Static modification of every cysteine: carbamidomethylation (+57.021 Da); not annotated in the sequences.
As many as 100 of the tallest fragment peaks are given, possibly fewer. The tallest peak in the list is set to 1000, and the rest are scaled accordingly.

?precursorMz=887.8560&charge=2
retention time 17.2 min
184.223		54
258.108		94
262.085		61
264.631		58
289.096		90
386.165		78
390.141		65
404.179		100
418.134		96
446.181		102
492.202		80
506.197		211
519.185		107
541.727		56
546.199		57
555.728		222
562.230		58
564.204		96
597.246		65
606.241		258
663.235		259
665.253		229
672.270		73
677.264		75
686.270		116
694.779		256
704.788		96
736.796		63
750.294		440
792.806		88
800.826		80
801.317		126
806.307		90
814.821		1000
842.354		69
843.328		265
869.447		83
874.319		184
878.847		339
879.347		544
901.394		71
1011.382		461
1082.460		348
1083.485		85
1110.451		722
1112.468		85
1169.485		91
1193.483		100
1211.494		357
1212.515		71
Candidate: RCECGPGGHVTCQEGA 99%
Molecular formula: C67H107N25O26S3
Precursor error: -0.4 ppm
Protein match: IgGFc-binding protein (FCGBP, Q9Y6R7)
Species: Homo sapiens
Order not fixed by the main ion series: R1-E3, P6-G8
Annotated peaks:
  404.179 y4
  564.204 y5
  665.253 y6
  901.394 y8
  1112.468 y11
  1169.485 y12
  446.181 b3
  663.235 b5
  874.319 b8
  1011.382 b9
  506.197 b9++
  1110.451 b10
  555.728 b10++
  1211.494 b11
  606.241 b11++
  686.270 b12++
  750.294 b13++
  814.821 b14++
  843.328 b15++
  258.108 y3-H2O
  386.165 y4-H2O
  546.199 y5-H2O
  1193.483 b11-H2O
  597.246 b11-H2O++
  677.264 b12-H2O++
  806.307 b14-NH3++
  1082.460 a10
  878.847 prec-H2O++
  879.347 prec-NH3++
  262.085 int(TC)
  289.096 int(CQ)
  390.141 int(TCQ)
  418.134 int(CQE)
  519.185 int(TCQE)

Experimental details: Protease for the digest: trypsin.